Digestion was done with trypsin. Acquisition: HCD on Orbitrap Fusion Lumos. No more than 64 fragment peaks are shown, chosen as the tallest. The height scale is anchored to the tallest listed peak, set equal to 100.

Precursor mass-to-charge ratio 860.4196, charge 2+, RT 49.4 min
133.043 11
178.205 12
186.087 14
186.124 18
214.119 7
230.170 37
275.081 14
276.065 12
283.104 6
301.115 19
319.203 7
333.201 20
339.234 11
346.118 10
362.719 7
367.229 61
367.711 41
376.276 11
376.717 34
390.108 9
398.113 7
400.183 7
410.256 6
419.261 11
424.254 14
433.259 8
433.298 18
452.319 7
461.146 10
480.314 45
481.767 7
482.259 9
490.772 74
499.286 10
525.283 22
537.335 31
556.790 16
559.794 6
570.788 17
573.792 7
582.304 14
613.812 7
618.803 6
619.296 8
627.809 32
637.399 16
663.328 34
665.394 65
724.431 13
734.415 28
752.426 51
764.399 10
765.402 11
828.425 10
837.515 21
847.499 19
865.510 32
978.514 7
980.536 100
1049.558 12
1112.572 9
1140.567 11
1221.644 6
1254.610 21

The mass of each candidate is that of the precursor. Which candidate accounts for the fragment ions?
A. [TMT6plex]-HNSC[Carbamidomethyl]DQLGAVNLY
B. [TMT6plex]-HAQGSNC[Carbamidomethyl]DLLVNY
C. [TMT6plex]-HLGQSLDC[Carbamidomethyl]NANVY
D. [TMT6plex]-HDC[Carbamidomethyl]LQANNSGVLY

[TMT6plex]-HLGQSLDC[Carbamidomethyl]NANVY, option C. Ion types: b and y; matched: 1 for A, 2 for B, 14 for C and 2 for D.

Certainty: almost certain
Assigned peaks:
  367.229 b1
  480.314 b2
  537.335 b3
  665.394 b4
  752.426 b5
  865.510 b6
  433.259 b6^2
  980.536 b7
  490.772 b7^2
  1140.567 b8
  570.788 b8^2
  1254.610 b9
  627.809 b9^2
  663.328 b10^2
  734.415 b5-H2O
  847.499 b6-H2O
  424.254 b6-H2O^2
  481.767 b7-H2O^2
  482.259 b7-NH3^2
  618.803 b9-H2O^2
  619.296 b9-NH3^2
  339.234 a1
  452.319 a2
  637.399 a4
  724.431 a5
  837.515 a6
  1112.572 a8
  186.087 internal-GQ
  186.124 internal-NV-CO
  214.119 internal-NV
  275.081 internal-C[Carbamidomethyl]N
  276.065 internal-DC[Carbamidomethyl]
  346.118 internal-C[Carbamidomethyl]NA
  390.108 internal-DC[Carbamidomethyl]N
  461.146 internal-DC[Carbamidomethyl]NA
  133.043 immonium C(cam)
  230.170 cleaved tag